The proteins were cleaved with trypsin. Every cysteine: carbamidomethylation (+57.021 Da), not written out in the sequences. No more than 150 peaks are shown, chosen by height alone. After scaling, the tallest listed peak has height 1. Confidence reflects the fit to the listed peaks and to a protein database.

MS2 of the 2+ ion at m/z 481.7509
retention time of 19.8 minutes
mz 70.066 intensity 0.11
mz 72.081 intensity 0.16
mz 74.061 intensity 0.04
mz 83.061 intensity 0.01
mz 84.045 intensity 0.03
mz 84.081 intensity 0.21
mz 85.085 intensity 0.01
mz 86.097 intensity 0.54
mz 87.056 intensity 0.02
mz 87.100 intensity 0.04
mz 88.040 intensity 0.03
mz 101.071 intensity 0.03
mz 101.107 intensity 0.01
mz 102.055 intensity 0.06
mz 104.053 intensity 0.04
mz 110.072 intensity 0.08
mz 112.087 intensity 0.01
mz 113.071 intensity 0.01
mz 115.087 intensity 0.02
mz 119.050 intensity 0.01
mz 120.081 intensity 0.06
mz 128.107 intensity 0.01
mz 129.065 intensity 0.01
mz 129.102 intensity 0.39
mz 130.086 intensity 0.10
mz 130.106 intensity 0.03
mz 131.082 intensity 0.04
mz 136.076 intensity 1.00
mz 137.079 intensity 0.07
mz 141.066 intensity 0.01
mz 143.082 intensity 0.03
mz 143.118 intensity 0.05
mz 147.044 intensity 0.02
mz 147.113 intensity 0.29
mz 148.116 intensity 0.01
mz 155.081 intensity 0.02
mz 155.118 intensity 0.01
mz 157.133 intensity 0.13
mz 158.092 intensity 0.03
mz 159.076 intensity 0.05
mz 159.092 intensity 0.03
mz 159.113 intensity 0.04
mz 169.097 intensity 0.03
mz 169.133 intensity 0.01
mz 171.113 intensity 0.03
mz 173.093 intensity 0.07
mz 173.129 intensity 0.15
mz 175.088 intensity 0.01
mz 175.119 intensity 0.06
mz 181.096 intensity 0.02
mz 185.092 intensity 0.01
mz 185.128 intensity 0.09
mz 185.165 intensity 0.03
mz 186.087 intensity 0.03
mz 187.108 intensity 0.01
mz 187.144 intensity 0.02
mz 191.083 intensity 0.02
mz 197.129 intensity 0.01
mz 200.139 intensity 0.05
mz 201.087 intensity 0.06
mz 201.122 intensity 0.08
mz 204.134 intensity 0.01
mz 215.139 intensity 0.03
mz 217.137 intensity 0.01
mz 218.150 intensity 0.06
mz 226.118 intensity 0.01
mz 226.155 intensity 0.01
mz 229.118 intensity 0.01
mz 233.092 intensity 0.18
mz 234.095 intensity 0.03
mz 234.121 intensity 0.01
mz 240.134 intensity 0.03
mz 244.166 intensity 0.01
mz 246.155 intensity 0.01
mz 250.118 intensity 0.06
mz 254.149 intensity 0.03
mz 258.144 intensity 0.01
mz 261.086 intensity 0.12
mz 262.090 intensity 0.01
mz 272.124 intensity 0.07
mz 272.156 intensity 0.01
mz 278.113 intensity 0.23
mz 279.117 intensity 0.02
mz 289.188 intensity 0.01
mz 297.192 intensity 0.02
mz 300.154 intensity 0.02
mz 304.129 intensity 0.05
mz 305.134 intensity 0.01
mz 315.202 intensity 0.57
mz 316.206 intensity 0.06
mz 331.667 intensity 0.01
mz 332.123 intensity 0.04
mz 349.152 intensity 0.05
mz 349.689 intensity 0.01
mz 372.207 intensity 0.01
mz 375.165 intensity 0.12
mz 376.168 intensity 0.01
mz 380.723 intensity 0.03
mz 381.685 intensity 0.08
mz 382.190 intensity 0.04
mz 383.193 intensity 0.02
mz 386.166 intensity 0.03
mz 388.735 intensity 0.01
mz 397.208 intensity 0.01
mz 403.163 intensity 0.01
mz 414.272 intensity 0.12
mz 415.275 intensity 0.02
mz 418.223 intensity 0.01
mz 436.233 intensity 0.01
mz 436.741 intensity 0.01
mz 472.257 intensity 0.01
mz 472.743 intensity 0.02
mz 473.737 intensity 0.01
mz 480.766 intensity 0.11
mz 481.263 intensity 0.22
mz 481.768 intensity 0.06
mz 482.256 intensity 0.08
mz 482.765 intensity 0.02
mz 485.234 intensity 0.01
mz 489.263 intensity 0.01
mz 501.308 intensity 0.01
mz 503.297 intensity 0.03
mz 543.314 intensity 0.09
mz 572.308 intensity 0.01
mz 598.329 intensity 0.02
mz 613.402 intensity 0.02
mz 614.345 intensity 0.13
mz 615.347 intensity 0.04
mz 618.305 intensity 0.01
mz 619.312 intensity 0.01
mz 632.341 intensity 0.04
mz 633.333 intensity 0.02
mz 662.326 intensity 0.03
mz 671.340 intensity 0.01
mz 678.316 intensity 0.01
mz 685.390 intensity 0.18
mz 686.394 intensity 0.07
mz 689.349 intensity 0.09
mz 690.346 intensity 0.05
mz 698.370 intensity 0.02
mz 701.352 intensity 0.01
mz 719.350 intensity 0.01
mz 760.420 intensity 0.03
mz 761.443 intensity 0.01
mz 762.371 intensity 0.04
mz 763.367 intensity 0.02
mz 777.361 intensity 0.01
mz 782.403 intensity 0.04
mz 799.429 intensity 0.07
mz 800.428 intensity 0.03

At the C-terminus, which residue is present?
It is lysine (K).

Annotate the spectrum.
147.113 y1 | 218.150 y2 | 315.202 y3 | 414.272 y4 | 543.314 y5 | 614.345 y6 | 685.390 y7 | 799.429 y8 | 278.113 b2 | 349.152 b3 | 129.102 y1-18 | 130.086 y1-17 | 200.139 y2-18 | 201.122 y2-17 | 297.192 y3-18 | 782.403 y8-17 | 261.086 b2-17 | 332.123 b3-17 | 403.163 b4-17 | 250.118 a2 | 472.743 precursor-18^2+ | 115.087 int(AA-28) | 143.082 int(AA) | 158.092 int(NA-28) | 169.097 int(PA) | 169.133 int(VP-28) | 173.093 int(AE-28) | 186.087 int(NA) | 197.129 int(VP) | 201.087 int(AE) | 229.118 int(EV) | 272.124 int(AAE) | 300.154 int(AEV) | 386.166 int(NAAE) | 397.208 int(AEVP) | 70.066 imm(P) | 72.081 imm(V) | 84.045 imm(E-18) | 84.081 imm(K-17) | 87.056 imm(N) | 101.107 imm(K) | 102.055 imm(E) | 136.076 imm(Y) | 85.085 imm(K-17) 13C | 130.106 y1-18 13C | 137.079 imm(Y) 13C | 148.116 y1 13C | 262.090 b2-17 13C | 279.117 b2 13C | 316.206 y3 13C | 415.275 y4 13C | 615.347 y6 13C | 686.394 y7 13C | 800.428 y8 13C

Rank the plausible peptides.
YNAAEVPAK
Est. probability: 0.99

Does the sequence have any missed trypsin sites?
None.